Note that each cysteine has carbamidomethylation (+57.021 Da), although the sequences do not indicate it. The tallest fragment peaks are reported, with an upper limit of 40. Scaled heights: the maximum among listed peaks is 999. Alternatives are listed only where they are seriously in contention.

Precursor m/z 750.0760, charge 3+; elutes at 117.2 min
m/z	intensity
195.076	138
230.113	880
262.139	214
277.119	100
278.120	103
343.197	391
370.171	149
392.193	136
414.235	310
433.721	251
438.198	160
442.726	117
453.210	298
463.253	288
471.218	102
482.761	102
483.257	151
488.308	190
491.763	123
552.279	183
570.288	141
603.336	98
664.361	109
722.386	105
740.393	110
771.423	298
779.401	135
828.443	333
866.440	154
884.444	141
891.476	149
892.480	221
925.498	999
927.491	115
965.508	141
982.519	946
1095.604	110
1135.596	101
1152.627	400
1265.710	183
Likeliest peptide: TQIAPGSQTVLGIGPGPADLIDK
Confidence: 99%
Mods: none
Molecular formula: C99H166N26O33
Calculated monoisotopic mass: 2247.2111 Da
Mass error: -2.2 ppm
Protein: Peptidyl-tRNA hydrolase 2, mitochondrial (PTRH2, Q9Y3E5)
Taxon: Homo sapiens
Peak identities: 230.113 = b2 | 262.139 = y2 | 343.197 = b3 | 370.171 = PGSQ internal | 414.235 = b4 | 438.198 = PGPAD internal | 463.253 = y9^2 | 471.218 = PGSQT internal | 482.761 = y10-H2O^2 | 488.308 = y4 | 491.763 = y10^2 | 570.288 = PGSQTV internal | 603.336 = y5 | 771.423 = y7 | 828.443 = y8 | 866.440 = b9-H2O | 884.444 = b9 | 925.498 = y9 | 965.508 = b10-H2O | 982.519 = y10 | 1095.604 = y11 | 1152.627 = y12 | 1265.710 = y13

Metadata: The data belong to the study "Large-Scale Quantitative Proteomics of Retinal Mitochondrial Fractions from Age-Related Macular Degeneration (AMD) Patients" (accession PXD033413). Source species: Homo sapiens. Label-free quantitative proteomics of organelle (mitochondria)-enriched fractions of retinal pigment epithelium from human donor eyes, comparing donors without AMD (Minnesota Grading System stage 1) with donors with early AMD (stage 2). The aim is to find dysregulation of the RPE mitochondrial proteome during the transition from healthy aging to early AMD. enzyme=trypsin. Data acquired on Orbitrap Fusion Lumos.